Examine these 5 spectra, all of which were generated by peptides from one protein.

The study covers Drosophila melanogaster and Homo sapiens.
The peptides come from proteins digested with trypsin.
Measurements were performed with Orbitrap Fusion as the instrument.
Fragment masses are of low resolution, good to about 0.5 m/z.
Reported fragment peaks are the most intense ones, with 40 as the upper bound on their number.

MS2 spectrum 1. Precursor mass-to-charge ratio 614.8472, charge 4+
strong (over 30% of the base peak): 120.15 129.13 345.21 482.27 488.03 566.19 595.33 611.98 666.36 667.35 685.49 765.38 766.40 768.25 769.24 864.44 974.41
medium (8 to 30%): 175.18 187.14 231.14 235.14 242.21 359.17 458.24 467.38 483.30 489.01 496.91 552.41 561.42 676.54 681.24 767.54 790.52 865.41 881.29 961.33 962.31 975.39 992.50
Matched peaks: {"175.18": "y1 +R", "345.21": "y3 +AV", "482.27": "y4 +H", "595.33": "y5 +L", "666.36": "y6 +A", "765.38": "y7 +V", "864.44": "y8 +V", "992.50": "y9 +Q", "496.91": "y9(2+)", "561.42": "y10(2+) +E", "611.98": "y11(2+) +T", "685.49": "y12(2+) +F", "974.41": "b8", "488.03": "b8(2+)", "552.41": "y10-18(2+)", "676.54": "y12-18(2+)", "790.52": "y14-18(2+)", "242.21": "b2 or b4(2+)", "120.15": "immonium F", "667.35": "y6 iso1", "766.40": "y7 iso1", "865.41": "y8 iso1", "975.39": "b8 iso1"}
Shortlist:
* IKQLFTQDLFTEQVVALHAVR - secure

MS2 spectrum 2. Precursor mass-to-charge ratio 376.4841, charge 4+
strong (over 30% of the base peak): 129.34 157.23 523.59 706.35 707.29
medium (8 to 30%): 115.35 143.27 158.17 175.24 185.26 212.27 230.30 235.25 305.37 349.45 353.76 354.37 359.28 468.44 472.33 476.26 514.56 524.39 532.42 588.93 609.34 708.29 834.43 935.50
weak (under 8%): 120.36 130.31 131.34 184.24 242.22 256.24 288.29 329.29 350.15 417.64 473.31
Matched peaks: {"175.24": "y1 +R", "288.29": "y2 +I", "359.28": "y3 +A", "472.33": "y4 +L", "609.34": "y5 +H", "305.37": "y5(2+)", "706.35": "y6 +P", "353.76": "y6(2+)", "834.43": "y7 +K", "417.64": "y7(2+)", "935.50": "y8 +T", "468.44": "y8(2+)", "532.42": "y9(2+) +Q", "588.93": "y10(2+) +I", "185.26": "b2 +AL", "256.24": "b3 +A", "523.59": "y9-18(2+)", "157.23": "a2 or y1-18", "473.31": "y4 iso1", "707.29": "y6 iso1"}
Shortlist:
* ALAAIQTKPHLAIR - secure

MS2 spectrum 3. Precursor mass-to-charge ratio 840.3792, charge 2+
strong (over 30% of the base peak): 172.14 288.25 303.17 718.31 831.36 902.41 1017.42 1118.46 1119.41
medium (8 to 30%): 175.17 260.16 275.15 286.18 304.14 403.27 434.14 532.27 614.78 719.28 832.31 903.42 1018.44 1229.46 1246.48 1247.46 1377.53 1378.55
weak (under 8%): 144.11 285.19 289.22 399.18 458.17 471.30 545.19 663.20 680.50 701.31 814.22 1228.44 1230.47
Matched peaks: {"175.17": "y1 +R", "288.25": "y2 +L", "403.27": "y3 +D", "532.27": "y4 +E", "718.31": "y5 +W", "902.41": "y7 +AI", "1017.42": "y8 +D", "1118.46": "y9 +T", "1246.48": "y10 +Q", "1377.53": "y11 +M", "172.14": "b2 +NG", "303.17": "b3 +M", "434.14": "b4 +M", "663.20": "b6 +QT", "701.31": "y5-17", "814.22": "y6-17", "1228.44": "y10-18", "1229.46": "y10-17", "614.78": "y10-18(2+)", "680.50": "y11-18(2+)", "285.19": "b3-18", "286.18": "b3-17", "545.19": "b5-17", "144.11": "a2", "275.15": "a3", "719.28": "y5 iso1", "903.42": "y7 iso1", "1018.44": "y8 iso1", "1119.41": "y9 iso1", "1230.47": "y10-17 iso1", "1247.46": "y10 iso1", "1378.55": "y11 iso1"}
Shortlist:
* NGMMQTDAIWEDLR - secure

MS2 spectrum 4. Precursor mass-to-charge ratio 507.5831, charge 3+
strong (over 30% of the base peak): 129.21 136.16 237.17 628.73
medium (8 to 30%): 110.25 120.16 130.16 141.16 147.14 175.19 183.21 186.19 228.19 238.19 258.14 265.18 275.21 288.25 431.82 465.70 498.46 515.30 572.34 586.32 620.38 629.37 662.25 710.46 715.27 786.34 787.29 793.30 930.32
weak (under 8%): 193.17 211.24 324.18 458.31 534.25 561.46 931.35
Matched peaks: {"147.14": "y1 +K", "275.21": "y2 +Q", "534.25": "y4 +MQ", "662.25": "y5 +Q", "793.30": "y6 +M", "930.32": "y7 +H", "465.70": "y7(2+)", "515.30": "y8(2+) +V", "572.34": "y9(2+) +N", "628.73": "y10(2+) +L", "710.46": "y11(2+) +Y", "265.18": "b2 +TY", "258.14": "y2-17", "237.17": "a2", "110.25": "immonium H", "136.16": "immonium Y", "931.35": "y7 iso1"}
Shortlist:
* TYLNVHMQMQQK - secure

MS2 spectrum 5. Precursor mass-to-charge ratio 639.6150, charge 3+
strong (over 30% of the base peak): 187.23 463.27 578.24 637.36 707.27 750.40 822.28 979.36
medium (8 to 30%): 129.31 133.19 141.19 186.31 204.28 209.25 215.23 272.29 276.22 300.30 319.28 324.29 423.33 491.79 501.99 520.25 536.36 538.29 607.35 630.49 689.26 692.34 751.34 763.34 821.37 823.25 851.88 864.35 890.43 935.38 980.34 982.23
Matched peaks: {"204.28": "y2 +GK", "463.27": "y5 +GSD", "578.24": "y6 +D", "707.27": "y7 +E", "822.28": "y8 +D", "982.23": "y9 +C(+57.02)", "491.79": "y9(2+)", "851.88": "y16(2+)", "215.23": "b2 +DV", "538.29": "b5 +VSH", "637.36": "b6 +V", "750.40": "b7 +I", "821.37": "b8 +A", "935.38": "b9 +N", "689.26": "y7-18", "520.25": "b5-18", "187.23": "a2", "319.28": "b6(2+) or y3", "751.34": "b7 iso1", "823.25": "y8 iso1"}
Shortlist:
* DVVSHVIANC(+57.02)DEDGSDGK - secure

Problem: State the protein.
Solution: Integrator complex subunit 2 (IntS2, Q9VX31, Drosophila melanogaster).

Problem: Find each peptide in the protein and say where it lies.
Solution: DVVSHVIANCDEDGSDGK (210-227), IKQLFTQDLFTEQVVALHAVR (466-486), ALAAIQTKPHLAIR (717-730), TYLNVHMQMQQK (846-857), NGMMQTDAIWEDLR (863-876).

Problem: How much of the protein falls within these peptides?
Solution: 79/1105 residues (7%).